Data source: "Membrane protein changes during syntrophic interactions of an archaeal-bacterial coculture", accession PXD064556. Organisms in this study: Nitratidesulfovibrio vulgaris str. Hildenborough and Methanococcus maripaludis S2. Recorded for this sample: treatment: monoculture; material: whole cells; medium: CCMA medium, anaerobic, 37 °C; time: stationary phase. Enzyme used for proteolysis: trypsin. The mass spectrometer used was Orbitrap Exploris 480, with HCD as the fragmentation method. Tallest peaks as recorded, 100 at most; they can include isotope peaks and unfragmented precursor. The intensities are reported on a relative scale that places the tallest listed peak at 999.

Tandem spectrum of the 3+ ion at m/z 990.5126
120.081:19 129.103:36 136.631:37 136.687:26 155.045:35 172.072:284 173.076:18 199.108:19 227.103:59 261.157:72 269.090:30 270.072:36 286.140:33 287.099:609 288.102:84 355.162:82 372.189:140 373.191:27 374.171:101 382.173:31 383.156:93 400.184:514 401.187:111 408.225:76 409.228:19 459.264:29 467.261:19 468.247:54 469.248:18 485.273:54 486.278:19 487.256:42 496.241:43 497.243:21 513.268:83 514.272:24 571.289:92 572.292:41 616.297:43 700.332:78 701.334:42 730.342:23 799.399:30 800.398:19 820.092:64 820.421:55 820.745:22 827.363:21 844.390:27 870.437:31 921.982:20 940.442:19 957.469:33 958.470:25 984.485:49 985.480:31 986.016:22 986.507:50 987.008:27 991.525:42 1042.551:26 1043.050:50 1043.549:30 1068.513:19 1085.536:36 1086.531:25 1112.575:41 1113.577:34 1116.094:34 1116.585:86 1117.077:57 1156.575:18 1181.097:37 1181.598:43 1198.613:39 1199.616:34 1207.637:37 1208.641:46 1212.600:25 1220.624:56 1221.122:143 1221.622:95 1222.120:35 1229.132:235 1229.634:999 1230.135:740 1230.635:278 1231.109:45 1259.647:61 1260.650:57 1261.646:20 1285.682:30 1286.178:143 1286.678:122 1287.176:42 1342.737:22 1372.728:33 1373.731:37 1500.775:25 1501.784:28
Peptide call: NGDIIPEFIENNLQIFKNAVEYFNK
Estimated probability: 99%
Competing matches: n/a
Elemental formula: C137H205N33O41
Theoretical neutral mass: 2968.4971 Da
Mass error: +6.4 ppm
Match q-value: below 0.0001
Residues the ladder does not order: N1-G2, P6-F8, I9-L13, N24-K25
What each peak is: 120.081 is imm F, 129.103 is y1-H2O, 155.045 is b2-NH3, 172.072 is b2, 173.076 is b2 13C, 199.108 is int PE-CO, 227.103 is int PE, 261.157 is y2, 269.090 is b3-H2O, 270.072 is b3-NH3, 286.140 is int GDI, 287.099 is b3, 288.102 is b3 13C, 372.189 is a4, 373.191 is a4 13C, 374.171 is int PEF, 382.173 is b4-H2O, 383.156 is b4-NH3, 400.184 is b4, 401.187 is b4 13C, 408.225 is y3, 409.228 is y3 13C, 485.273 is a5, 486.278 is a5 13C, 487.256 is int IPEF, 496.241 is b5-NH3, 497.243 is b5-NH3 13C, 513.268 is b5, 514.272 is b5 13C, 571.289 is y4, 572.292 is y4 13C, 616.297 is int PEFIE, 700.332 is y5, 701.334 is y5 13C, 730.342 is int PEFIEN, 799.399 is y6, 800.398 is y6 13C, 870.437 is y7, 984.485 is y8, 985.480 is y8 13C, 1042.551 is y17^2+, 1043.050 is y17^2+ 13C, 1043.549 is y17^2+ 13C2, 1112.575 is y9, 1113.577 is y9 13C, 1220.624 is y20-NH3^2+, 1221.122 is y20-NH3^2+ 13C, 1221.622 is y20-NH3^2+ 13C2, 1222.120 is y20-NH3^2+ 13C3, 1229.132 is y20^2+, 1259.647 is y10, 1260.650 is y10 13C, 1261.646 is y10 13C2, 1285.682 is y21^2+, 1372.728 is y11, 1373.731 is y11 13C, 1500.775 is y12, 1501.784 is y12 13C